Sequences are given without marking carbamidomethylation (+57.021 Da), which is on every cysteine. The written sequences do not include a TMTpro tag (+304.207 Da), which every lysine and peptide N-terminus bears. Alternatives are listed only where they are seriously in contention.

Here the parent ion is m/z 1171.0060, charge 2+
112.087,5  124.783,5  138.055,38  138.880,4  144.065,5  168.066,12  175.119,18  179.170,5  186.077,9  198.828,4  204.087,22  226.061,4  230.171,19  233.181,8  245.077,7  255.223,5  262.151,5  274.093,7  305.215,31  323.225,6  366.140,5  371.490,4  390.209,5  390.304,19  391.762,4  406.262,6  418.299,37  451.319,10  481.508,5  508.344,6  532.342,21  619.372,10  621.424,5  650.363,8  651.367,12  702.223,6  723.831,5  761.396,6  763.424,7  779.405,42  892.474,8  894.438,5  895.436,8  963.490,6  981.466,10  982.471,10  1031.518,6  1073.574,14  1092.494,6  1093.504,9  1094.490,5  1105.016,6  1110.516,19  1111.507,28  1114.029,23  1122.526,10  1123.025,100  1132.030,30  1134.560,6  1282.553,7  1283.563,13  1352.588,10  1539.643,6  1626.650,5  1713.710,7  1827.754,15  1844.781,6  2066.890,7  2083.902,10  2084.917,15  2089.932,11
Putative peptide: INSSGES(ph)GDESDEFLQSR
Assignment confidence: 90%
Backbone bonds with an ion: 14 of 17
Taxon: Homo sapiens
Neutral mass: 2339.997 Da
Peak identities: immonium R-NH3 (112.087) | y1 (175.119) | y2 (262.151) | cleaved tag (305.215) | y3 (390.209) | a1 (390.304) | b1 (418.299) | b2 (532.342) | b3 (619.372) | y5 (650.363) | y6-H2O (761.396) | b5 (763.424) | y6 (779.405) | b6 (892.474) | y7 (894.438) | y8 (981.466) | y8 iso1 (982.471) | y9-H2O (1092.494) | y9 (1110.516) | y11 (1282.553)

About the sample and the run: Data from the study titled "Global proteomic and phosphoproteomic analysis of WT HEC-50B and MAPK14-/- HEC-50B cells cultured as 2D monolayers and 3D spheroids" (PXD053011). organism=Homo sapiens. The sample: strain: HEC-50B; material: cells; time: 12 days culture; extract: phosphopeptides (Fe-NTA enrichment); mixed conditions: wild type and MAPK14 knockout, 2D monolayer and 3D spheroid; fraction: 3. Enzyme: trypsin. Instrument: Orbitrap Exploris 480, HCD.